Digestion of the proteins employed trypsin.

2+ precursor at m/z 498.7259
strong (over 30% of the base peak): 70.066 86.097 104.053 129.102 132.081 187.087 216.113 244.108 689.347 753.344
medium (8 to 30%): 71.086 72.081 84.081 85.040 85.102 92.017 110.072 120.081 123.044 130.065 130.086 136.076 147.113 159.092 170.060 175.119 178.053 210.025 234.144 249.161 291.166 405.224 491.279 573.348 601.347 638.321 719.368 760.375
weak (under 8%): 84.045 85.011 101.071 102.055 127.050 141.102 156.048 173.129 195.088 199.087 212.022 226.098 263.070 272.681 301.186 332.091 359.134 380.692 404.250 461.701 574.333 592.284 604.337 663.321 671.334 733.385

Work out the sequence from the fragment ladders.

Charge 2+ and m/z 498.7259 put the neutral mass of the precursor at 995.437 Da.

y series | from C-terminus | start H2O + H+ (19.018):
y1 147.113: +128.095 = K
y2 234.144: +87.031 = S
y3 291.166: +57.022 = G
y4 404.250: +113.084 = L/I
y5 491.279: +87.029 = S
y6 638.321: +147.042 = M(+15.99)
y7 753.344: +115.023 = D
From the end of the y ladder to the whole peptide (MH+): 243.10 = a gap consistent with D + Q, or E + N, or G + W

From the N-terminus, the b series, with one proton (1.007) as its origin:
b2 244.108: +243.101 = a gap consistent with D + Q, or E + N, or G + W
b3 359.134: +115.026 = D

From these steps alone: {243.101}DM(ox)SLGSK. Mass does not tell L from I, so L stands for either.

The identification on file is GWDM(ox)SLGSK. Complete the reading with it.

GW weighs 243.101, for the gap of 243.101.
The whole peptide comes to 995.438 Da, against 995.437 measured.

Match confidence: very strong
Fragment matches: 84.081: imm(K-NH3), 86.097: imm(L/I), 104.053: imm(M), 129.102: y1-H2O, 130.086: y1-NH3, 147.113: y1, 159.092: imm(W), 216.113: a2, 226.098: b2-H2O, 234.144: y2, 244.108: b2, 263.070: internal DM(ox), 291.166: y3, 359.134: b3, 404.250: y4, 461.701: y8-NH3++, 491.279: y5, 638.321: y6, 689.347: y7-CH4SO, 753.344: y7